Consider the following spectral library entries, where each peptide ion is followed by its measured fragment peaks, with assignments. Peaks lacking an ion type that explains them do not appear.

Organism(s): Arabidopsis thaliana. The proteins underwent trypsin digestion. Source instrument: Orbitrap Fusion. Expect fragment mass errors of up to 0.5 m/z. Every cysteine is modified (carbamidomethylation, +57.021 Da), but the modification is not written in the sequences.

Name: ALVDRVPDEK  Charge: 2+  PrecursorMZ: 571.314
129.1 [14%] y1-H2O
147.0 [21%] y1
157.1 [24%] a2
185.0 [20%] b2
258.2 [39%] y2-H2O
276.1 [32%] y2
555.3 [18%] b5
562.6 [33%] p-H2O(2+)
654.4 [18%] b6
743.5 [16%] y6
838.5 [10%] a8
858.4 [18%] y7
866.5 [100%] b8
867.4 [50%] b8 iso1
957.5 [45%] y8
958.5 [26%] y8 iso1
995.5 [29%] b9
996.6 [11%] b9 iso1
Reliability: confident